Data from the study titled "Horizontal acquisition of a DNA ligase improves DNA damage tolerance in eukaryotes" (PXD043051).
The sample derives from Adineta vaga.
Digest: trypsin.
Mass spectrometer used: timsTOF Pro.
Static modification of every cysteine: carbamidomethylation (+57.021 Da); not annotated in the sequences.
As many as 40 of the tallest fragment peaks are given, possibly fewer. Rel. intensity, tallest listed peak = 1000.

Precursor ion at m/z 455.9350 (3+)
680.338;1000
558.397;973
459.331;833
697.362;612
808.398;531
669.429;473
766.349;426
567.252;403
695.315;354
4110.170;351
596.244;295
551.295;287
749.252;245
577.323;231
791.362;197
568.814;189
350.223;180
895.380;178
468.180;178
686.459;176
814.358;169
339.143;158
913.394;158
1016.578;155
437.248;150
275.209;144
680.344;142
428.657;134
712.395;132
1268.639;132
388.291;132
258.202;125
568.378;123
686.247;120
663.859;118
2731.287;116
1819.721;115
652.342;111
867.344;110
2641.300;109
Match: IVHSNEQVAIKK
Match confidence: medium
Other possibilities: LVHSNEQVAIKK (very low)
The I/L forms fit the peaks equally well.
Neutral mass: 1364.783 Da
Fragment ions, taking the likeliest candidate:
680.338;1000 <b6>
558.397;973 <y5>
459.331;833 <y4>
697.362;612 <?>
808.398;531 <b7>
669.429;473 <y6-NH3>
766.349;426 <?>
567.252;403 <?>
695.315;354 <?>
4110.170;351 <?>
596.244;295 <?>
551.295;287 <b5>
749.252;245 <?>
577.323;231 <y10^2>
791.362;197 <b7-NH3>
568.814;189 <y10-NH3^2>
350.223;180 <b3>
895.380;178 <?>
468.180;178 <?>
686.459;176 <y6>
814.358;169 <?>
339.143;158 <int HSN>
913.394;158 <?>
1016.578;155 <y9>
437.248;150 <b4>
275.209;144 <y2>
680.344;142 <?>
428.657;134 <?>
712.395;132 <?>
1268.639;132 <?>
388.291;132 <y3>
258.202;125 <?>
568.378;123 <?>
686.247;120 <?>
663.859;118 <?>
2731.287;116 <?>
1819.721;115 <?>
652.342;111 <a6>
867.344;110 <?>
2641.300;109 <?>